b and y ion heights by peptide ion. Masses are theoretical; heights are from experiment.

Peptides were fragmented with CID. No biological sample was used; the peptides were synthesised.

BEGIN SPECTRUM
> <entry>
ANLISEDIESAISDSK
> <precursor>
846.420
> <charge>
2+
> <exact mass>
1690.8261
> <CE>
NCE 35
[299.171]=17 b3
[349.172]=5 y3
[412.255]=15 b4
[418.703]=3 y8^2+
[436.204]=51 y4
[499.287]=4 b5
[549.288]=23 y5
[620.325]=16 y6
[628.330]=6 b6
[640.796]=1 y12^2+
[697.338]=10 y13^2+
[707.357]=46 y7
[743.357]=7 b7
[753.880]=11 y14^2+
[810.902]=2 y15^2+
[836.400]=52 y8
[856.441]=5 b8
[949.484]=16 y9
[985.484]=18 b9
[1064.511]=33 y10
[1072.516]=7 b10
[1143.553]=12 b11
[1193.553]=21 y11
[1256.637]=32 b12
[1280.585]=100 y12
[1343.669]=5 b13
[1393.669]=19 y13
[1458.696]=5 b14
[1506.753]=2 y14
[1545.728]=2 b15
END SPECTRUM

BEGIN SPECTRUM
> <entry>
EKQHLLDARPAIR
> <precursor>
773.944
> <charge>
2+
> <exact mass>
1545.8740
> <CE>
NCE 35
[386.203]=1 b3
[456.293]=17 y4
[523.262]=2 b4
[581.346]=9 y10^2+
[612.394]=1 y5
[636.346]=9 b5
[645.375]=6 y11^2+
[683.431]=100 y6
[686.888]=2 b12^2+
[709.423]=31 y12^2+
[749.430]=5 b6
[798.458]=4 y7
[864.457]=58 b7
[911.542]=4 y8
[935.495]=1 b8
[1024.626]=1 y9
[1091.596]=10 b9
[1161.685]=1 y10
[1372.770]=9 b12
END SPECTRUM

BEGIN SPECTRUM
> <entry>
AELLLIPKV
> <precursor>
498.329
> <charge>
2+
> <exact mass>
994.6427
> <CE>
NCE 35
[201.087]=29 b2
[246.181]=5 y2
[314.171]=37 b3
[343.234]=100 y3
[398.289]=11 y7^2+
[427.255]=48 b4
[439.789]=63 b8^2+
[456.318]=75 y4
[462.810]=2 y8^2+
[540.339]=62 b5
[569.402]=84 y5
[653.423]=70 b6
[682.486]=42 y6
[750.476]=3 b7
[795.570]=54 y7
[878.571]=4 b8
END SPECTRUM

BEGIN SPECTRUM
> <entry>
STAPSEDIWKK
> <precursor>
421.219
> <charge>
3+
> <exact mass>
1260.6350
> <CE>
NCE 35
[189.087]=7 b2
[287.689]=6 y4^2+
[345.203]=5 y5^2+
[409.724]=9 y6^2+
[444.209]=4 b5
[461.287]=2 y3
[501.766]=27 y8^2+
[537.285]=100 y9^2+
[558.272]=2 b10^2+
[587.809]=5 y10^2+
END SPECTRUM

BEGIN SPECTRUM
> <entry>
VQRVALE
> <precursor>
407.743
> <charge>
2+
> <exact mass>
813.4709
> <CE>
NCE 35
[148.060]=44 y1
[228.134]=13 b2
[261.145]=39 y2
[277.674]=2 b5^2+
[332.182]=5 y3
[334.216]=22 b6^2+
[358.208]=3 y6^2+
[384.235]=20 b3
[431.250]=8 y4
[483.304]=14 b4
[554.341]=54 b5
[587.351]=42 y5
[667.425]=100 b6
[715.410]=10 y6
END SPECTRUM

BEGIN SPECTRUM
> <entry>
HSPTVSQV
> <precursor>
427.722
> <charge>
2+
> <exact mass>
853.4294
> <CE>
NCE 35
[225.098]=2 b2
[246.145]=11 y2
[261.637]=6 b5^2+
[305.153]=20 b6^2+
[333.177]=38 y3
[369.182]=44 b7^2+
[522.267]=100 b5
[609.299]=22 b6
[737.358]=58 b7
END SPECTRUM

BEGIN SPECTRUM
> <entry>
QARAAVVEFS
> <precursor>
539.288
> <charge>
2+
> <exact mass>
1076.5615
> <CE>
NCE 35
[253.118]=19 y2
[348.711]=2 b7^2+
[382.161]=8 y3
[413.233]=27 b8^2+
[481.229]=11 y4
[486.767]=100 b9^2+
[498.278]=3 b5
[580.298]=4 y5
[597.347]=18 b6
[696.415]=30 b7
[825.458]=55 b8
END SPECTRUM

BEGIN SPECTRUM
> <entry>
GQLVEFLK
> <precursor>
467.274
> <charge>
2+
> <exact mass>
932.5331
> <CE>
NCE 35
[147.113]=3 y1
[186.087]=52 b2
[260.197]=2 y2
[299.171]=36 b3
[374.734]=2 y6^2+
[398.240]=11 b4
[407.265]=8 y3
[438.763]=1 y7^2+
[527.282]=4 b5
[536.308]=27 y4
[635.376]=80 y5
[674.351]=2 b6
[748.460]=100 y6
[787.435]=10 b7
END SPECTRUM

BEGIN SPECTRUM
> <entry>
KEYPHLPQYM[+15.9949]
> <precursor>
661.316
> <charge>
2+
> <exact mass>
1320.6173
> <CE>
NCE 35
[258.145]=1 b2
[329.117]=11 y2
[421.208]=12 b3
[457.175]=1 y3
[497.261]=3 b8^2+
[518.261]=1 b4
[554.228]=100 y4
[578.793]=16 b9^2+
[597.268]=5 y9^2+
[655.320]=5 b5
[667.312]=4 y5
[768.404]=92 b6
[804.371]=3 y6
[865.457]=2 b7
[901.424]=24 y7
[993.515]=10 b8
[1064.487]=7 y8
[1156.579]=8 b9
[1193.530]=6 y9
END SPECTRUM

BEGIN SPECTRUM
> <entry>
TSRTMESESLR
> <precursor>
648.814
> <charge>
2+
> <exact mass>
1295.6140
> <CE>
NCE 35
[288.203]=5 y2
[345.188]=11 b3
[353.663]=1 b6^2+
[375.235]=40 y3
[397.179]=1 b7^2+
[426.200]=2 y7^2+
[446.236]=6 b4
[461.700]=3 b8^2+
[476.724]=2 y8^2+
[504.278]=11 y4
[505.216]=5 b9^2+
[554.774]=8 y9^2+
[561.758]=6 b10^2+
[577.276]=14 b5
[591.310]=100 y5
[598.290]=3 y10^2+
[706.319]=52 b6
[720.352]=21 y6
[793.351]=6 b7
[851.393]=28 y7
[922.393]=58 b8
[952.440]=56 y8
[1009.425]=17 b9
[1122.510]=34 b10
END SPECTRUM

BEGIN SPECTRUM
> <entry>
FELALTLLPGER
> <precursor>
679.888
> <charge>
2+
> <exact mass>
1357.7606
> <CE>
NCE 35
[277.118]=7 b2
[361.183]=2 y3
[390.202]=8 b3
[458.236]=100 y4
[461.239]=10 b4
[541.832]=4 y10^2+
[571.320]=72 y5
[574.324]=17 b5
[606.353]=4 y11^2+
[684.404]=7 y6
[785.452]=48 y7
[788.455]=33 b7
[898.536]=22 y8
[901.539]=45 b8
[969.573]=10 y9
[1082.657]=6 y10
END SPECTRUM

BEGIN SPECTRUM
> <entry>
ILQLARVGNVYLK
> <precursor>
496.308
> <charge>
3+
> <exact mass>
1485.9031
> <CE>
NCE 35
[227.175]=12 b2
[348.232]=2 b6^2+
[355.234]=10 b3
[396.734]=1 y7^2+
[397.766]=49 b7^2+
[423.260]=2 y3
[426.277]=1 b8^2+
[468.318]=76 b4
[474.785]=3 y8^2+
[510.303]=7 y9^2+
[566.846]=22 y10^2+
[630.875]=100 y11^2+
[636.372]=1 y5
[687.417]=12 y12^2+
[693.393]=1 y6
[792.461]=2 y7
END SPECTRUM

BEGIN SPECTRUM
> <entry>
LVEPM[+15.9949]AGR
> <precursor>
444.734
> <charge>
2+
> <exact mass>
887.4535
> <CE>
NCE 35
[213.160]=51 b2
[225.610]=4 y4^2+
[232.140]=6 y2
[274.136]=7 y5^2+
[303.178]=7 y3
[338.658]=16 y6^2+
[342.202]=35 b3
[388.192]=4 y7^2+
[450.213]=1 y4
[547.266]=100 y5
[676.308]=95 y6
[775.377]=3 y7
END SPECTRUM